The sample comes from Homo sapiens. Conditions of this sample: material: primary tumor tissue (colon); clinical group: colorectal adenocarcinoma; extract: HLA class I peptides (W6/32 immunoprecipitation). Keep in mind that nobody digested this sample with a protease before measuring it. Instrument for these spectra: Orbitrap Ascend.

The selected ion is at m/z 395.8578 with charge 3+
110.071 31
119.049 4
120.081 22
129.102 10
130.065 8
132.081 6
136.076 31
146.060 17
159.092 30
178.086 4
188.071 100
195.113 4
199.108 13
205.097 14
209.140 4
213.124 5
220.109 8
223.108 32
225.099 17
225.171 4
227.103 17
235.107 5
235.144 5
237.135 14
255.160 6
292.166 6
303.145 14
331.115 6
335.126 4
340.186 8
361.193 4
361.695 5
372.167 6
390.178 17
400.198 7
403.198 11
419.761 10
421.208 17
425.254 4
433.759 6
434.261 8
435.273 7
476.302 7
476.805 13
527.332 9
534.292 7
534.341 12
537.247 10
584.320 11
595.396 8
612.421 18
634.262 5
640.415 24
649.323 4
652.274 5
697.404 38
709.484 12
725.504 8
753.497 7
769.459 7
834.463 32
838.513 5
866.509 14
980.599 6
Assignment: KYELDFSHF (confidence 99%)
Modifications: none; Chemical formula: C57H76N12O16; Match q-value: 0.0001; Protein's organism: Homo sapiens; Measured neutral mass: 1184.552 Da
Annotation: 110.071 = imm(H), 120.081 = imm(F), 136.076 = imm(Y), 292.166 = b2+, 303.145 = y2+, 372.167 = y3-H2O+, 390.178 = y3+, 403.198 = b3-H2O+, 421.208 = b3+, 534.292 = b4+, 537.247 = y4+, 634.262 = y5-H2O+, 649.323 = b5+, 652.274 = y5+
Probable second peptide in the scan: SYVHYVFRL (3+, m/z 395.21): 435.273 = y3+, 534.341 = y4+, 697.404 = y5+, 834.463 = y6+